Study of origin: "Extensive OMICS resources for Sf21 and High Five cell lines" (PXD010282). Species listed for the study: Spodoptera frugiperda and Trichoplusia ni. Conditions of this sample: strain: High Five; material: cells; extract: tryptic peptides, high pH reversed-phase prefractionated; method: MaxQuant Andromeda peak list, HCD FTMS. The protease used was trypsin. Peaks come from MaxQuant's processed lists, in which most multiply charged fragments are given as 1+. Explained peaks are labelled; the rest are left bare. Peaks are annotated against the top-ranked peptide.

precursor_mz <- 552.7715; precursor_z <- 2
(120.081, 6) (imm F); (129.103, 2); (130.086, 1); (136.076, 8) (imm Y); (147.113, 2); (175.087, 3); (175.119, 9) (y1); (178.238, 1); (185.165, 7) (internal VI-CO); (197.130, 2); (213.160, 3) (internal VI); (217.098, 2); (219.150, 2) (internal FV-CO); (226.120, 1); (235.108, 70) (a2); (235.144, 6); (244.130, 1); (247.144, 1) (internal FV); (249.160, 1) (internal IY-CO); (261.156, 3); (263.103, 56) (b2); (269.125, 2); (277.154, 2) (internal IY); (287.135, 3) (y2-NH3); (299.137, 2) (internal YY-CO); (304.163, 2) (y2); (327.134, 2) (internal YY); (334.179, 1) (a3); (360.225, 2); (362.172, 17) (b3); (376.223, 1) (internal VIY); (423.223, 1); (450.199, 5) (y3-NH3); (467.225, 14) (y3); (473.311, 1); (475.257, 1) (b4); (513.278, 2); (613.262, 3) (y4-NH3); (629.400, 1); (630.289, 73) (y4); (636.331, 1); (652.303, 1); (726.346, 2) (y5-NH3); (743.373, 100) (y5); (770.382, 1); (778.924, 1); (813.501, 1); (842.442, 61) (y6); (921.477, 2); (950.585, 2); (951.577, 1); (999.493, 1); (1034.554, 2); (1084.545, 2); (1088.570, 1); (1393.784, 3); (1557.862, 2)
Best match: DFVIYYER - near certain, 99%
Formula: C53H73N11O15; Calculated mass: 1103.5288 Da; Explained intensity: 89%; Backbone bonds with an ion: 6 of 7; Neutral mass: 1103.528 Da; Residues whose order the peaks leave open: D1-F2